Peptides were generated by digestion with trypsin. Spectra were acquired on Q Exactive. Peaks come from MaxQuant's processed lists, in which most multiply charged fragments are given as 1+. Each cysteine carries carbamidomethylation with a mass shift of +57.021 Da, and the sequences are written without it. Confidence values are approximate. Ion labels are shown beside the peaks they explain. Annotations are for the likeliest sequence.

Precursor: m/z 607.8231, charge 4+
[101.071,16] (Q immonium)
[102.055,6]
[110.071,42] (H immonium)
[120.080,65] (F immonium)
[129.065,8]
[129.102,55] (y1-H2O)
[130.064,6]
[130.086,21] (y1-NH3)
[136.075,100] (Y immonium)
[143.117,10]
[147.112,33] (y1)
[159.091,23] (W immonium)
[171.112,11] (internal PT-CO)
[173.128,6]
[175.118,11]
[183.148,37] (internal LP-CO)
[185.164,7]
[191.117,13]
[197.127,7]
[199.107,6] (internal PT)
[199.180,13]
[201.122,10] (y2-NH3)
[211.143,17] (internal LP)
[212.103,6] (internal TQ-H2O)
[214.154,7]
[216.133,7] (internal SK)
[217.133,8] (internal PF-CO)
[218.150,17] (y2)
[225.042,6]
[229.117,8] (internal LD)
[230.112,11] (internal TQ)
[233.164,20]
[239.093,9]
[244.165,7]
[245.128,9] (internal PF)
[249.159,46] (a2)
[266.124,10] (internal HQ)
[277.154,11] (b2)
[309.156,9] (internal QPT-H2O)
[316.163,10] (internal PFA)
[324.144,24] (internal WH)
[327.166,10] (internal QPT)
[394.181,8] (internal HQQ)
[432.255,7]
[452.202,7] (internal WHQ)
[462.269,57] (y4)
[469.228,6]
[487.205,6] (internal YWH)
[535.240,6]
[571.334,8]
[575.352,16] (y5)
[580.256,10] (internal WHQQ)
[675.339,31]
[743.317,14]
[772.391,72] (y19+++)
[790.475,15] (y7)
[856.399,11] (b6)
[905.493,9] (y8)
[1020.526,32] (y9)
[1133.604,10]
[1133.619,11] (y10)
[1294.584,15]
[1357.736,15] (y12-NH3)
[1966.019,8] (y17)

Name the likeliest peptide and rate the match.
1. IYWHQQPTQILDDSKLPFAK, 99%

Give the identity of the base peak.
Assignment for m/z 136.075: Y immonium, i.e. the immonium ion of tyrosine.

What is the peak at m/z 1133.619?
Ion y10 is the peak at m/z 1133.619: the last 10 residues (LDDSKLPFAK), charge 1+.